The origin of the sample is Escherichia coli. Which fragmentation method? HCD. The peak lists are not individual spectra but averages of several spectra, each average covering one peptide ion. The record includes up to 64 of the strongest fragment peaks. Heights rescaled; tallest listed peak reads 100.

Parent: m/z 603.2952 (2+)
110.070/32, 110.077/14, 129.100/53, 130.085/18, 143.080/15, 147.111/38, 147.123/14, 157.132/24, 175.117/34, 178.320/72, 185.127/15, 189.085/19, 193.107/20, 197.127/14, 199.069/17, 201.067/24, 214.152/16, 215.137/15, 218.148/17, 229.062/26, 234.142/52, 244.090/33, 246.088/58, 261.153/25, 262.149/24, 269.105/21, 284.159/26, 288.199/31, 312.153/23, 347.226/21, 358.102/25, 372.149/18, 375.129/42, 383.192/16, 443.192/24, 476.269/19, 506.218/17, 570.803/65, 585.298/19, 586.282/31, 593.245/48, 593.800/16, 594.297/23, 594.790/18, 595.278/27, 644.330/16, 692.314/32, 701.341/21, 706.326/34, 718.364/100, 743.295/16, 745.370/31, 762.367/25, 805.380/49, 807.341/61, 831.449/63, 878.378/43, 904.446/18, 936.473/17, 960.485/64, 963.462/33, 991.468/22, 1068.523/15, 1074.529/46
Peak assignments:
y(6)	718.36
y(8)	960.49
y(7)	831.45
b(2)	246.09
y(1)-18	129.10
y(2)	234.14
y(9)	1074.53
b(3)	375.13
y(1)	147.11
b(2)-17	229.06
b(3)-17	358.10
y(6)-17	701.34
y(3)	347.23
y(4)	476.27
y(1)-17	130.09
internal NQE	372.15
Peptide: MNELNQEISK
Reliability: 0.99
Monoisotopic mass: 1204.5758 Da
Share of listed intensity explained: 35%
Protein match: Type IV methyl-directed restriction enzyme EcoKMcrB subunit (mcrB, P15005)
Protein positions: 385-394